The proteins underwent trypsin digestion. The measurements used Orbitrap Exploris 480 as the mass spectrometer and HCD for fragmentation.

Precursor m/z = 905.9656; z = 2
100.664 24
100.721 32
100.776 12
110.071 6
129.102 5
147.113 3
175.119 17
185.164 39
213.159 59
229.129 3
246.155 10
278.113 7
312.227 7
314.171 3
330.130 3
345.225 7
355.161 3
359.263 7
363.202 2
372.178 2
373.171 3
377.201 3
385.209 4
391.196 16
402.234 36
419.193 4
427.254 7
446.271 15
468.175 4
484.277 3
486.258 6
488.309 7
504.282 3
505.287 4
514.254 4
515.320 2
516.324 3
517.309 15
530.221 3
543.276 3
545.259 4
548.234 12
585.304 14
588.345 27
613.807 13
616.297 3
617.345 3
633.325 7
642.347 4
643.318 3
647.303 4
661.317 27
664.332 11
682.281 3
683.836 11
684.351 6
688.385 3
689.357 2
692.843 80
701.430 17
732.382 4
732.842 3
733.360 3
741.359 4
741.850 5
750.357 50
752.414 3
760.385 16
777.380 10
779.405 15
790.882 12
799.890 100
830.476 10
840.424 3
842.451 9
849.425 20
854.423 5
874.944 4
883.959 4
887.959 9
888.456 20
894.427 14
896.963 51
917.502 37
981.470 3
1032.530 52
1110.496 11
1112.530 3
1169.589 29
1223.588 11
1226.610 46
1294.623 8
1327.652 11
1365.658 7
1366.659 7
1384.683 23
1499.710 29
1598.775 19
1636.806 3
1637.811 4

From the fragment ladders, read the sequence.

Taking the precursor at m/z 905.9656 with its charge of 2+, we get a neutral mass of 1809.917 Da.

y ions in order from the C-terminus, measured from water plus a proton (19.018):
y1 175.119: +156.101 = R
y2 246.155: +71.036 = A
y3 345.225: +99.070 = V
y4 446.271: +101.046 = T
y5 517.309: +71.038 = A
y6 588.345: +71.036 = A
y7 701.430: +113.085 = L/I
y8 830.476: +129.046 = E
y9 917.502: +87.026 = S
y10 1032.530: +115.028 = D
y11 1169.589: +137.059 = H
y12 1226.610: +57.021 = G
y13 1327.652: +101.042 = T
y14 1384.683: +57.031 = G
y15 1499.710: +115.027 = D
y16 1598.775: +99.065 = V
Taking the last y ion from MH+ leaves 212.15 = a gap that could be L/I + V

b ions read from the N-terminal end; the starting point is a proton (1.007):
b2 213.159: +212.152 = a gap that could be L/I + V
b3 312.227: +99.068 = V
b4 427.254: +115.027 = D
b5 484.277: +57.023 = G
b7 642.347: +158.070 = a gap that could be A + S, or G + T
b8 779.405: +137.058 = H
b9 894.427: +115.022 = D
b10 981.470: +87.043 = S
b11 1110.496: +129.026 = E
b12 1223.588: +113.092 = L/I
b13 1294.623: +71.035 = A
b14 1365.658: +71.035 = A
b ion 1636.806: +271.148 = a gap that could be D + R
Interval from the last b ion to the full peptide (MH+ less H2O): 156.11 = R

Result: [212.152 Da]VDGTGHDSELAATVAR, incomplete where a mass is shown. L is written for L/I.

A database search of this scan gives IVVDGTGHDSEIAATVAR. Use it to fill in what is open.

IV accounts for the 212.152 gap (calc. 212.152).
Peptide mass: 1809.922 Da (calculated).

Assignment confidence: confident
Annotation:
* 110.071 = imm. H
* 175.119 = y1
* 185.164 = a2
* 213.159 = b2
* 229.129 = y2-17
* 246.155 = y2
* 312.227 = b3
* 314.171 = int. VVD
* 345.225 = y3
* 373.171 = int. VDGT
* 385.209 = int. EIAA
* 427.254 = b4
* 446.271 = y4
* 484.277 = b5
* 517.309 = y5
* 585.304 = y11(2+)
* 588.345 = y6
* 613.807 = y12(2+)
* 642.347 = b7
* 664.332 = y13(2+)
* 683.836 = y14-18(2+)
* 692.843 = y14(2+)
* 701.430 = y7
* 741.359 = y15-18(2+)
* 741.850 = y15-17(2+)
* 750.357 = y15(2+)
* 779.405 = b8
* 790.882 = y16-18(2+)
* 799.890 = y16(2+)
* 830.476 = y8
* 840.424 = y17-18(2+)
* 849.425 = y17(2+)
* 894.427 = b9
* 896.963 = precursor-18(2+)
* 917.502 = y9
* 981.470 = b10
* 1032.530 = y10
* 1110.496 = b11
* 1169.589 = y11
* 1223.588 = b12
* 1226.610 = y12
* 1294.623 = b13
* 1327.652 = y13
* 1365.658 = b14
* 1366.659 = y14-18
* 1384.683 = y14
* 1499.710 = y15
* 1598.775 = y16
* 1636.806 = b17
* 1637.811 = b17+i